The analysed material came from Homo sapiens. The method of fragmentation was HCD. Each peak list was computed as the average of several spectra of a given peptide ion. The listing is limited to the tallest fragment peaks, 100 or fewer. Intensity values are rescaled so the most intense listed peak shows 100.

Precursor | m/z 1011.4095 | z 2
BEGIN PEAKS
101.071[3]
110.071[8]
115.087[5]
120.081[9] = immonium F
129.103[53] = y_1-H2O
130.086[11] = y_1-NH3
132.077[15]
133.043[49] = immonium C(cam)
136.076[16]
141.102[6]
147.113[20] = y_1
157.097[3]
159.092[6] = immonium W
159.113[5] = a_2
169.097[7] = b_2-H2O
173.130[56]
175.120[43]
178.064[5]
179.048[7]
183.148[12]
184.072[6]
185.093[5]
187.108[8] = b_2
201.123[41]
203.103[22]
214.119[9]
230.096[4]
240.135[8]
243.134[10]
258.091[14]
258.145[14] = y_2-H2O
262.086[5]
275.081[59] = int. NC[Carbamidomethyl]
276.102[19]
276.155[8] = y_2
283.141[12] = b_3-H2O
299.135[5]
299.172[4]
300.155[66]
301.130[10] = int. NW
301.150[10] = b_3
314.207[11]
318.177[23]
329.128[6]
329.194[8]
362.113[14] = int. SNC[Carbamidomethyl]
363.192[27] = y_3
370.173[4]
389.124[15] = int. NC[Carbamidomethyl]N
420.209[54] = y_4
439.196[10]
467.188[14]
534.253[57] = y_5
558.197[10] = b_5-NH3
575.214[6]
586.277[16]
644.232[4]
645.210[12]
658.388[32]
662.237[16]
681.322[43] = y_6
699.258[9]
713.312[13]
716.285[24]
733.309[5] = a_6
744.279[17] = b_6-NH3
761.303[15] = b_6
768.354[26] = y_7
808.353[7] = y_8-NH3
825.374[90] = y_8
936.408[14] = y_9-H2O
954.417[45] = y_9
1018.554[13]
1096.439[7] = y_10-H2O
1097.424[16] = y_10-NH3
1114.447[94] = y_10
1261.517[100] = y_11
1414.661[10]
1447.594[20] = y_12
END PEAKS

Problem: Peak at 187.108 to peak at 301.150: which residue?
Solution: With a residue mass of 114.043, asparagine (N) matches the gap of 114.042.

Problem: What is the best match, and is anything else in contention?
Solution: VSNC[Carbamidomethyl]NWFC[Carbamidomethyl]EGSFNGSEK, probability 99%

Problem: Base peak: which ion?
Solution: It is y_11 at m/z 1261.517: the last 11 residues (FCEGSFNGSEK), charge 1+.

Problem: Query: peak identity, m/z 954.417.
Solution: At m/z 954.417 the ion is y_9, which denotes the last 9 residues (EGSFNGSEK), charge 1+.

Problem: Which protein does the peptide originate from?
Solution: Keratin, type I cuticular Ha1 (KRT31, Q15323), residues 41 to 57; number of other genes with the same peptide: 3.

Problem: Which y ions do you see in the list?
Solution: y1, y2, y3, y4, y5, y6, y7, y8, y9, y10, y11 and y12.